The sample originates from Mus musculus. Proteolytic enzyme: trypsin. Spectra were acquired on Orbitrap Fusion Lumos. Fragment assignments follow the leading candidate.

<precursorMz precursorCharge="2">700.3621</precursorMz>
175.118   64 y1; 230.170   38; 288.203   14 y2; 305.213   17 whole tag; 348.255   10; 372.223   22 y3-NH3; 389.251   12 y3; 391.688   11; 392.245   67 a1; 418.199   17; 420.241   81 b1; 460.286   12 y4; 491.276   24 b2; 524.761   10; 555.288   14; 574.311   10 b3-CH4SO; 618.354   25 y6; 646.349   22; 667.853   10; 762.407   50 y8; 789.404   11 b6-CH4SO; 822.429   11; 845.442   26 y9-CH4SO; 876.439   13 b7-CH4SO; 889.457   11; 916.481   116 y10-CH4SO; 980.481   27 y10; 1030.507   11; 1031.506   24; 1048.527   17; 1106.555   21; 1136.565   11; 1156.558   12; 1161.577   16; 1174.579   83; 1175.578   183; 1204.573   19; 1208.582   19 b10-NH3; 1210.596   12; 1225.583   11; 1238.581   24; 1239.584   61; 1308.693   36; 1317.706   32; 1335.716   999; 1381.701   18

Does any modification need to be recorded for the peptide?
Yes. To report: a TMTpro tag on the N-terminus, deamidation on N1 and oxidation on M3.

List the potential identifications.
(+304.21)-N(+0.98)AM(+15.99)GSASATIR
Certainty: high, 99%

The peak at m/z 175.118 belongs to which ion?
Peak m/z 175.118 -> y1: the last residue (R), charge 1+.

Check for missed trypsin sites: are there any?
No.

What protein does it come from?
Titin (Ttn, A2ASS6), residues 28738 to 28748.

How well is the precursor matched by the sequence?
The m/z should be 700.3622 in theory, so the error is -0.1 ppm.